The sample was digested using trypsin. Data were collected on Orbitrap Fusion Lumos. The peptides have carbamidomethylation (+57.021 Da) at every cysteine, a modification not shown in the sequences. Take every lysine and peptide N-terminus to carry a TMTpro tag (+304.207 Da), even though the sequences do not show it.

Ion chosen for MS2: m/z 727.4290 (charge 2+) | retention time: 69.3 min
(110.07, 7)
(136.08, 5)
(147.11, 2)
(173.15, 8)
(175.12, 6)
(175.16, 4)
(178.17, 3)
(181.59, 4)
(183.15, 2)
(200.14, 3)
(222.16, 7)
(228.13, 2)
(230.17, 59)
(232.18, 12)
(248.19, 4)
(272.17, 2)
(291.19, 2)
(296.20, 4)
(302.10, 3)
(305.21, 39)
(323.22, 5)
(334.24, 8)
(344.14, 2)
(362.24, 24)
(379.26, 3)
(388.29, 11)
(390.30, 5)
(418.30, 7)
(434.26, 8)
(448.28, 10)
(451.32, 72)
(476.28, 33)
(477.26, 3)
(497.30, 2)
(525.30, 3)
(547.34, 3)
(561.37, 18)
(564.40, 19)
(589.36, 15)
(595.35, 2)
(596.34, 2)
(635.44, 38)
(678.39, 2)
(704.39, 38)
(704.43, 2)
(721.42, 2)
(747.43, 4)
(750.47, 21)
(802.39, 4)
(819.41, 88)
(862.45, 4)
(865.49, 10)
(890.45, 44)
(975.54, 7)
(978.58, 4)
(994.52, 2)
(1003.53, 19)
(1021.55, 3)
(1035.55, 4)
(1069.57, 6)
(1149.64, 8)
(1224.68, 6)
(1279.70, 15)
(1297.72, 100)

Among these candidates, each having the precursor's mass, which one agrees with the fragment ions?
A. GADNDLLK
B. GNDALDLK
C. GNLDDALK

Candidate C, GNLDDALK.

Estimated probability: 0.99
Peak identities: {"451.32": "y1", "564.40": "y2", "635.44": "y3", "750.47": "y4", "865.49": "y5", "978.58": "y6", "362.24": "b1", "476.28": "b2", "589.36": "b3", "704.39": "b4", "819.41": "b5", "890.45": "b6", "1003.53": "b7", "802.39": "b5-NH3", "334.24": "a1", "448.28": "a2", "561.37": "a3", "862.45": "a6", "975.54": "a7", "200.14": "int NL-CO", "228.13": "int NL", "302.10": "int DDA", "344.14": "int LDD", "305.21": "tag ion"}